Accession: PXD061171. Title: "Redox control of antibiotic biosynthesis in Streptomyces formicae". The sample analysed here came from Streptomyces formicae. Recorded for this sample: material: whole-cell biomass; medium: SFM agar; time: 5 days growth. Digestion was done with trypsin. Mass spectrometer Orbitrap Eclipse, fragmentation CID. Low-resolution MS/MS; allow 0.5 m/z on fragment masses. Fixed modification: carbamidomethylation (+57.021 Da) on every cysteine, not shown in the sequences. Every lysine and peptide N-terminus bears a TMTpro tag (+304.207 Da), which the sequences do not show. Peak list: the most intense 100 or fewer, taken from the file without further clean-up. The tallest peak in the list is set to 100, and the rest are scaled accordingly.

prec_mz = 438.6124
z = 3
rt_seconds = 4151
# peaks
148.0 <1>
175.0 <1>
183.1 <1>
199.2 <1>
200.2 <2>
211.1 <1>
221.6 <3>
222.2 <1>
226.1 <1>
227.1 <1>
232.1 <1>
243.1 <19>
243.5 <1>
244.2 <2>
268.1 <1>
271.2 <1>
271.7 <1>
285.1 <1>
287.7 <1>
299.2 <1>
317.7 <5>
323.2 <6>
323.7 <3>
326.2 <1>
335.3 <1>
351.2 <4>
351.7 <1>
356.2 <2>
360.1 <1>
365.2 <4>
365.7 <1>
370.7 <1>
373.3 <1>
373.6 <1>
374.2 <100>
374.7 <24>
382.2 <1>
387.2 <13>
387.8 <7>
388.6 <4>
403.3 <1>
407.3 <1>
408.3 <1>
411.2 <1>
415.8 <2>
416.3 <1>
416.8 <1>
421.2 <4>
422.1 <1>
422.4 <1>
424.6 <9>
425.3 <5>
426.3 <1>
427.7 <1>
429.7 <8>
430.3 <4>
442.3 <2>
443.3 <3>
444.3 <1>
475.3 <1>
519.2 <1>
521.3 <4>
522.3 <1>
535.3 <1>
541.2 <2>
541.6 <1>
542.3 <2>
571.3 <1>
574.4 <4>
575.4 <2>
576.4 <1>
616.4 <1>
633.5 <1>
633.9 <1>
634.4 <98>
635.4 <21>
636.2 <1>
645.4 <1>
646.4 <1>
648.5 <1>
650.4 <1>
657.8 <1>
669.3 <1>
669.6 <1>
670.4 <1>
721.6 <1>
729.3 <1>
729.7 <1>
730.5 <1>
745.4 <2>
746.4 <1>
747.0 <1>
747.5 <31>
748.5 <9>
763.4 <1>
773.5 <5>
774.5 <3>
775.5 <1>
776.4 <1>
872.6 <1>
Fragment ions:
221.6,y4^2
574.4,b3 +GIV
773.5,b5 +AQ
387.2,b5^2
425.3,y4-17
426.3,y4-17 13C
575.4,b3 13C
774.5,b5 13C
Top hit: GIVAQVPLGR [0.90]
Formula: C53[13C]7H105N15[15N]2O15
Error: +0.2 ppm
Explained intensity: 8%
Backbone bonds with an ion: 3 of 9
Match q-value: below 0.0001
Source protein: 3-oxoacyl-[acyl-carrier-protein] reductase (KY5_1720c, A0A291Q5D0)
Precursor neutral mass: 1312.815 Da
Stretches of unproven order: G1-V3, A4-Q5, P7-R10